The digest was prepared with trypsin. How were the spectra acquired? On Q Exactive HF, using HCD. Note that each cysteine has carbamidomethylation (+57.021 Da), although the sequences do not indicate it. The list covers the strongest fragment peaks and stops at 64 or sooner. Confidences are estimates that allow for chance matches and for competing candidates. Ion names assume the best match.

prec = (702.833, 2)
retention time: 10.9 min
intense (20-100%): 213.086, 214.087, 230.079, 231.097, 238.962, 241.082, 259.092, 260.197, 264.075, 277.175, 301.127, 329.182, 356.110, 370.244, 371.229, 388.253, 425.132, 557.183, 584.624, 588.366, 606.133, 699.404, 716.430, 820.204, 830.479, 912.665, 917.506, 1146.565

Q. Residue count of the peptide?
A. Residue count: 11.

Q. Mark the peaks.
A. internal DN (230.079) | a2 (231.097) | b2-H2O (241.082) | b2 (259.092) | y2 (260.197) | internal QK(lac) (329.182) | b3-H2O (356.110) | y3-H2O (370.244) | y3-NH3 (371.229) | y3 (388.253) | b5-H2O (557.183) | y4 (588.366) | y5-NH3 (699.404) | y5 (716.430) | y6 (830.479) | y7 (917.506) | y9 (1146.565)

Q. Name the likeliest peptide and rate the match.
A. EEDNSNQK(lac)QLK (prob. 90%)